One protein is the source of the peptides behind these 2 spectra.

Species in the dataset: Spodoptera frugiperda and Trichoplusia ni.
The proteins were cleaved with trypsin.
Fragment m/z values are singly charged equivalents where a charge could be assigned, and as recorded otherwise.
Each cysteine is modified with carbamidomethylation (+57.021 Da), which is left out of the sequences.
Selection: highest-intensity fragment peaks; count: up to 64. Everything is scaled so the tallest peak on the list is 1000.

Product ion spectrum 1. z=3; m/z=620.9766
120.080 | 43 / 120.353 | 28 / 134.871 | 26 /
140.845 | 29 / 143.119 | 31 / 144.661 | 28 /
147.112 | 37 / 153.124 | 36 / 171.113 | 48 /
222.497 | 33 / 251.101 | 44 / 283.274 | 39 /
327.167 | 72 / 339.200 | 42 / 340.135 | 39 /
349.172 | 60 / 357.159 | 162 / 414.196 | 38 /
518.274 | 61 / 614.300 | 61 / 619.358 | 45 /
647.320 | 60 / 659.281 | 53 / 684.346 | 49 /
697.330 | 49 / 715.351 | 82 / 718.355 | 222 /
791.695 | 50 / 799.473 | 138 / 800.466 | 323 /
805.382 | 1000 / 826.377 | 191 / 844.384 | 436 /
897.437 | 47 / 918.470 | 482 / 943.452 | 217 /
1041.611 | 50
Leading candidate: CPVSGLTEVISAESHFK
P(correct): 0.98
Close rivals: n/a
Explained peaks:
  120.080 imm F
  143.119 int GL-CO
  147.112 y1
  171.113 int GL
  357.159 b3
  518.274 y4
  614.300 b6
  647.320 y5
  697.330 b7-H2O
  715.351 b7
  718.355 y6
  805.382 y7
  826.377 b8-H2O
  844.384 b8
  918.470 y8
  943.452 b9

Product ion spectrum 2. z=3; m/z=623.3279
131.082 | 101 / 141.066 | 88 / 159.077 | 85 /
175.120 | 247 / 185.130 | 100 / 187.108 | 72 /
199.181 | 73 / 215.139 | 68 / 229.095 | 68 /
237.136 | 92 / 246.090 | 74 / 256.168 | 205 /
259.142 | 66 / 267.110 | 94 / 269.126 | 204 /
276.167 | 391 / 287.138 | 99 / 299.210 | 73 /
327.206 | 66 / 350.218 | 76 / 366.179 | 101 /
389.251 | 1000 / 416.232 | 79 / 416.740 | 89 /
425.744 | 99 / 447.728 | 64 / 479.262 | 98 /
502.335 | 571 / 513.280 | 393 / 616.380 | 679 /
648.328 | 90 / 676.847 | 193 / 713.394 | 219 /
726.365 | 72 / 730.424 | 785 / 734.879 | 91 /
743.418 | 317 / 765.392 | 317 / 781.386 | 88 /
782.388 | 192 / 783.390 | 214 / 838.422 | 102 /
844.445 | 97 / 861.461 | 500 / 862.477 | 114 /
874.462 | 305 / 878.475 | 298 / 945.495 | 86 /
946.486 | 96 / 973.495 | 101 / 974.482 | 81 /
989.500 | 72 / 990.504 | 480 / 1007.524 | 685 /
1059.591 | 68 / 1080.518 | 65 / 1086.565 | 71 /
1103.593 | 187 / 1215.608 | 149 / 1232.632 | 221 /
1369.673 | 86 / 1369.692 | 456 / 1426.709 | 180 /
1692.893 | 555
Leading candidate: GTQLVHEIEMNNLITR
P(correct): 0.99
Close rivals: n/a
Explained peaks:
  131.082 a2
  141.066 b2-H2O
  159.077 b2
  175.120 y1
  215.139 int IT
  229.095 int NN
  237.136 int VH
  246.090 int MN
  259.142 a3
  267.110 int HE
  269.126 b3-H2O
  276.167 y2
  287.138 b3
  350.218 int LVH
  366.179 int VHE
  389.251 y3
  479.262 int LVHE
  502.335 y4
  616.380 y5
  713.394 y6-NH3
  726.365 y12-NH3 2+
  730.424 y6
  734.879 y12 2+
  765.392 b7
  838.422 b15-H2O 2+
  844.445 y7-NH3
  861.461 y7
  878.475 b8
  989.500 b9-H2O
  990.504 y8
  1007.524 b9
  1086.565 y9-NH3
  1103.593 y9
  1215.608 y10-NH3
  1232.632 y10
  1369.692 y11
  1692.893 y14-NH3

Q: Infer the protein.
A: Uncharacterized protein LOC113496305 (LOC113496305, A0A7E5VSC8, Trichoplusia ni).